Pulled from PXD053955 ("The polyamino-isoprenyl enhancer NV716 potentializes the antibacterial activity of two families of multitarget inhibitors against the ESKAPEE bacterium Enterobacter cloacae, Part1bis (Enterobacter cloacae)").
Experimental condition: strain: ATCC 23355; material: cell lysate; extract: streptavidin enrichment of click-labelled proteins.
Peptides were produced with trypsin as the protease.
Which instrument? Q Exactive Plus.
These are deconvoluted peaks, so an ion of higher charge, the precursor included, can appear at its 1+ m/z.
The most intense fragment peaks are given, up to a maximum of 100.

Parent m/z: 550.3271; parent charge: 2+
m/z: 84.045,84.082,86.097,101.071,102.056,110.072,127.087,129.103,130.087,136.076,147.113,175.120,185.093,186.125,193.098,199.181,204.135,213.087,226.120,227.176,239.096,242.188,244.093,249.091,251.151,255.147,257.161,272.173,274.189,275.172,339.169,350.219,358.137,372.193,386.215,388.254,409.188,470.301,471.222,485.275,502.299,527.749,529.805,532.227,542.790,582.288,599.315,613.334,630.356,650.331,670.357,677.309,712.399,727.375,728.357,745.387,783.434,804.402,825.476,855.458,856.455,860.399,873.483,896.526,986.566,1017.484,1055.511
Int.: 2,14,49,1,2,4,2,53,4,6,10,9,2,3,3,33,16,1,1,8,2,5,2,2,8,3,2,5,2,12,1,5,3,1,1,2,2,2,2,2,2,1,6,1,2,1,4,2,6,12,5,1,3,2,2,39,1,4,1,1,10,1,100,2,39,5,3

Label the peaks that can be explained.
147.113 -> y1 +K | 204.135 -> y2 +G | 275.172 -> y3 +A | 388.254 -> y4 +I | 502.299 -> y5 +N | 630.356 -> y6 +Q | 745.387 -> y7 +D | 873.483 -> y8 +K | 986.566 -> y9 +L | 227.176 -> b2 +IL | 470.301 -> b4 +KD | 712.399 -> b6 +QN | 825.476 -> b7 +I | 896.526 -> b8 +A | 129.103 -> y1-H2O | 130.087 -> y1-NH3 | 186.125 -> y2-H2O | 257.161 -> y3-H2O | 485.275 -> y5-NH3 | 613.334 -> y6-NH3 | 727.375 -> y7-H2O | 728.357 -> y7-NH3 | 855.458 -> y8-H2O | 856.455 -> y8-NH3 | 199.181 -> a2 | 242.188 -> LK internal | 244.093 -> DQ internal | 358.137 -> DQN internal | 471.222 -> DQNI internal | 84.045 -> imm Q-NH3 | 84.082 -> imm K-NH3 | 86.097 -> imm L/I | 101.071 -> imm Q

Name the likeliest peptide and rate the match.
ILKDQNIAGK
Reliability: 0.99

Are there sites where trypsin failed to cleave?
1, after K3.